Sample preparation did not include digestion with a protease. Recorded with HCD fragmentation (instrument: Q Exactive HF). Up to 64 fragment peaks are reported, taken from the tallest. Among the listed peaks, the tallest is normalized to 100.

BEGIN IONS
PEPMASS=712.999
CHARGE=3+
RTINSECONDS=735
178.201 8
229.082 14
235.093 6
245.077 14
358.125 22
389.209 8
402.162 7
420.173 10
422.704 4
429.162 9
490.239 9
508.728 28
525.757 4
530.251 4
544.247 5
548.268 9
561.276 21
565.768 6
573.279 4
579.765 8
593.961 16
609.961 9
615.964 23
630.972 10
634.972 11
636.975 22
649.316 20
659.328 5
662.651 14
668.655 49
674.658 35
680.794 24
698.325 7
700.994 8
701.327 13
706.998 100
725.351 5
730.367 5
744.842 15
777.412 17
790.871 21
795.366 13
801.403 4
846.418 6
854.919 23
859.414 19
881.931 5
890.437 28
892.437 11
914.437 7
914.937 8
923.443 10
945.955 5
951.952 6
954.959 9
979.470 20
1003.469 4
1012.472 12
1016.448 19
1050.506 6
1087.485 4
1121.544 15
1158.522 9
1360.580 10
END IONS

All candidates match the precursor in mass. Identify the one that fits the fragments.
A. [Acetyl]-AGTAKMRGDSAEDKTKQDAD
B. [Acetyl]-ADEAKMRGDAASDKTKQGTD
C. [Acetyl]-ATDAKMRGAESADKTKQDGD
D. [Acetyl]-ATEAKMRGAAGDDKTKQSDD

Select B ([Acetyl]-ADEAKMRGDAASDKTKQGTD).

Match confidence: firm
Explained peaks: [(229.08, "b2"), (235.09, "y2"), (245.08, "internal DE"), (358.13, "b3"), (389.21, "y7++"), (402.16, "y4-H2O"), (420.17, "y4"), (422.70, "b7++"), (429.16, "b4"), (490.24, "y9++"), (508.73, "b9++"), (525.76, "y10++"), (544.25, "b10++"), (548.27, "y5"), (561.28, "y11++"), (579.77, "b11++"), (593.96, "y17+++"), (636.98, "y18+++"), (649.32, "y6"), (680.79, "b13++"), (707.00, "precursor-H2O+++"), (725.35, "y14++"), (744.84, "b14++"), (777.41, "y7"), (790.87, "y15++"), (795.37, "b15++"), (854.92, "y16++"), (859.41, "b16++"), (881.93, "y17-NH3++"), (890.44, "y17++"), (892.44, "y8"), (914.44, "b17-H2O++"), (914.94, "b17-NH3++"), (923.44, "b17++"), (945.96, "y18-H2O++"), (951.95, "b18++"), (954.96, "y18++"), (979.47, "y9"), (1003.47, "y19-H2O++"), (1012.47, "y19++"), (1016.45, "b9"), (1050.51, "y10"), (1087.49, "b10"), (1121.54, "y11"), (1158.52, "b11"), (1360.58, "b13")]